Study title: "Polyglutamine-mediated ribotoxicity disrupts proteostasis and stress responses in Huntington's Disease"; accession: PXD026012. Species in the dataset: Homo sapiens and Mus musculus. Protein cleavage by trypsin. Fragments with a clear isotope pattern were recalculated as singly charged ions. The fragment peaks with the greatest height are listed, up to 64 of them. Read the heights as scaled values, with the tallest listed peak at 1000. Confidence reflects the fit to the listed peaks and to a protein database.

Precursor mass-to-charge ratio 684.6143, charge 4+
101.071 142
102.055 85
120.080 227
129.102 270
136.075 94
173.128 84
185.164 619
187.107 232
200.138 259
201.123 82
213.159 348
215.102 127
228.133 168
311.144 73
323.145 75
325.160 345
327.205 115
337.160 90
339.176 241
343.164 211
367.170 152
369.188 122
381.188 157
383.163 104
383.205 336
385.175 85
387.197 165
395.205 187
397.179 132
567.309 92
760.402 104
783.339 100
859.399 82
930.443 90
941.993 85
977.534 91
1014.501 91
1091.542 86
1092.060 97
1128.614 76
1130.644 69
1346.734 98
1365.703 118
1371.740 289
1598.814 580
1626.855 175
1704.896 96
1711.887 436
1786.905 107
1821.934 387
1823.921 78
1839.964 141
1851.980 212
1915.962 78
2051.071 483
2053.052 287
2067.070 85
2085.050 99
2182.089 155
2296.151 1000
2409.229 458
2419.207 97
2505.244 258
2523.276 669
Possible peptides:
- VINLNDNTFTEKGGVAMAETLKTLR: high, 90%
Theoretical neutral mass: 2734.4324 Da; Precursor error: -1.6 ppm; Share of listed intensity explained: 37%; Bond coverage: 9 of 24; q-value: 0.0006; Source protein: Ran GTPase-activating protein 1 (Rangap1, P46061); Protein positions: 240-264; Organism: Mus musculus; Neutral mass: 2734.428 Da
Peak identities: 102.06 is immonium E, 120.08 is immonium F, 185.16 is a2, 213.16 is b2, 228.13 is internal-GVA, 327.21 is b3, 567.31 is y10^2, 1091.54 is y20^2, 1346.73 is y13, 1704.90 is y16, 1851.98 is y17, 2067.07 is y19, 2182.09 is y20, 2296.15 is y21, 2409.23 is y22, 2505.24 is y23-18, 2523.28 is y23